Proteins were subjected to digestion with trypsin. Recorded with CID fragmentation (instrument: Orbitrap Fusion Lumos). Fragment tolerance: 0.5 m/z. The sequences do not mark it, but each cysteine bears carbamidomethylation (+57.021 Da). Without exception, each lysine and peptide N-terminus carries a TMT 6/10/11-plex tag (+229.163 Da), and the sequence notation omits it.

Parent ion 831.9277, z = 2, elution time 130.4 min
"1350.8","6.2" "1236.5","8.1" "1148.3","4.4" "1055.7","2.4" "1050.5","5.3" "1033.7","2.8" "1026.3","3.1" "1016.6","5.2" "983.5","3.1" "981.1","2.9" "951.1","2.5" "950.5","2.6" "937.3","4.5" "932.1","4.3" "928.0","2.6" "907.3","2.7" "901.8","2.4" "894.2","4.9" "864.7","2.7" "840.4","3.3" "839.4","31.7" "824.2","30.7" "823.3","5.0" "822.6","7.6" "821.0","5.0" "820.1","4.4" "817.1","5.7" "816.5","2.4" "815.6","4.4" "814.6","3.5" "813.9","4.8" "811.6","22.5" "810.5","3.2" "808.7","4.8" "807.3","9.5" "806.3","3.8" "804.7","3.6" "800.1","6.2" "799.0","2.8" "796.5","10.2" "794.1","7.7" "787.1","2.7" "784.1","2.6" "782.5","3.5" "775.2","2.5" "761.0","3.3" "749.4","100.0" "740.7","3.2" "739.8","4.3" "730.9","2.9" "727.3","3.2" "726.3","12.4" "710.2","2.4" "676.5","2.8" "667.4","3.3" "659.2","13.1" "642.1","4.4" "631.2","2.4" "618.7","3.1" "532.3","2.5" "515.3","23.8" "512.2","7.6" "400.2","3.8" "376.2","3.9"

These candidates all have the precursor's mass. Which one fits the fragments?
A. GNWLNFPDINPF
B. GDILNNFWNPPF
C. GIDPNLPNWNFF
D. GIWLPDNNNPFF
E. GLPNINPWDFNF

C

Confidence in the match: very high
Peak labels: 400.2: b2, 515.3: b3, 710.2: y5-NH3, 726.3: b5, 806.3: y6-H2O, 807.3: y6-NH3, 824.2: y6, 839.4: b6, 840.4: b6 13C, 937.3: y7, 1050.5: b8, 1148.3: y9, 1236.5: b9